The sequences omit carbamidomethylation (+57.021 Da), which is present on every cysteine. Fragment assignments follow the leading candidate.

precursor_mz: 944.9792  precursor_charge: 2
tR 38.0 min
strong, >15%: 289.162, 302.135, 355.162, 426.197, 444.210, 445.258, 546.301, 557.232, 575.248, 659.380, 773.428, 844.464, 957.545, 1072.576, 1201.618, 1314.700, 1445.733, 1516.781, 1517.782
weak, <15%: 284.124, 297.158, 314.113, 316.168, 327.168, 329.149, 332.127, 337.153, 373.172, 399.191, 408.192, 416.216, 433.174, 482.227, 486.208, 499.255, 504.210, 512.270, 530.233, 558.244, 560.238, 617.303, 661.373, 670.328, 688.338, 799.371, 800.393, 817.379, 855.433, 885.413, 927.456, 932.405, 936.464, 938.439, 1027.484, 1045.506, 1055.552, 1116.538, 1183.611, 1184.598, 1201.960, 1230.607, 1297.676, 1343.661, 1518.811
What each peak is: y2 (289.16); y4 (445.26); y5 (546.30); y6 (659.38); y7 (773.43); y8 (844.46); y9 (957.55); y10 (1072.58); y11 (1201.62); y12 (1314.70); y13 (1445.73); y14 (1516.78); b4 (373.17); b5 (444.21); b6 (575.25); b7 (688.34); b8 (817.38); b9 (932.41); b11 (1116.54); b13 (1343.66); y10-NH3 (1055.55); y11-H2O (1183.61); y11-NH3 (1184.60); y12-NH3 (1297.68); b4-H2O (355.16); b5-H2O (426.20); b6-H2O (557.23); b7-H2O (670.33); b8-H2O (799.37); b10-H2O (1027.48); a5 (416.22); prec-NH3²⁺ (936.46); int(ATE-H2O) (284.12); int(ATE) (302.14); int(AML) (316.17); int(EAM) (332.13); int(TEAM) (433.17); y14 iso1 (1517.78)
First choice: AATEAMLEDLANLTGVNR
Conf.: confident
Chemical formula: C78H133N23O29S; Calculated mass: 1887.9360 Da; Precursor mass error: +4.1 ppm; Intensity explained: 88%; Bond coverage: 12 of 17; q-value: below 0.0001; Order not shown by the fragments: A1-E4, G15-V16, N17-R18

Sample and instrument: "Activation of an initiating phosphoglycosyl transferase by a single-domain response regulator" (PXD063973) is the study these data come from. The sample was taken from Myxococcus xanthus DK 1622. Conditions of this sample: strain: DK1622 background; material: cells. The protein sample was treated with trypsin for digestion. The measurements used Orbitrap Exploris 480 as the mass spectrometer and HCD for fragmentation.